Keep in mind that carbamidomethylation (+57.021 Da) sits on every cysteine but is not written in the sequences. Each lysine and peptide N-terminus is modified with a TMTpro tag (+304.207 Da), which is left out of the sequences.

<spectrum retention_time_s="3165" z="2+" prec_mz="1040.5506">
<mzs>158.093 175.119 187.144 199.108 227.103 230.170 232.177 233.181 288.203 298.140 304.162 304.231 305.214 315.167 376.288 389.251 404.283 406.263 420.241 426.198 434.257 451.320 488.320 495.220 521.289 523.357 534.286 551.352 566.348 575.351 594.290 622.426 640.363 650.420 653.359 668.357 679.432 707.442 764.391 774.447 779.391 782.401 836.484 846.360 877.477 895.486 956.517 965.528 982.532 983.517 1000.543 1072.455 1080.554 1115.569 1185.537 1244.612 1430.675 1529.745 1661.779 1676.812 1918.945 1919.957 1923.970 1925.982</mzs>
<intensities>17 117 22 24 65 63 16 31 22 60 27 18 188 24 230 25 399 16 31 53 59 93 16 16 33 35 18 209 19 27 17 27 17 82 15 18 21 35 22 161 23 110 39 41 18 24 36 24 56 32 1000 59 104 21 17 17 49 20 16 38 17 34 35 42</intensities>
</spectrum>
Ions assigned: y1-NH3 at 158.093, y1 at 175.119, int. PE-CO at 199.108, int. PE at 227.103, y2 at 288.203, int. PEA at 298.140, tag ion at 305.214, int. QSV at 315.167, a1 at 376.288, y3 at 389.251, b1 at 404.283, int. PEAQ at 426.198, y4 at 488.320, a2 at 523.357, b2 at 551.352, y5 at 575.351, a3 at 622.426, b3 at 650.420, b4 at 707.442, y7 at 774.447, b5 at 836.484, b6 at 965.528, y9-H2O at 982.532, y9-NH3 at 983.517, y9 at 1000.543, b7 at 1080.554, y10 at 1115.569, y11 at 1244.612, y13 at 1430.675, y14 at 1529.745, y15 at 1676.812
Peptide: VFVGEEDPEAQSVTLR
Match confidence: firm
Elemental formula: C85[13C]7H147N21[15N]2O31; Share of listed intensity explained: 75%; Protein match: FERM domain containing kindlin 3 (Fermt3, B2GVB9); Location: 20-35; Species: Rattus norvegicus; Observed mass: 2079.087 Da; Order not shown by the fragments: P8-E9, A10-Q11

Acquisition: Derived from Rattus norvegicus. Protein cleavage by trypsin. Recorded with HCD fragmentation (instrument: Orbitrap Fusion).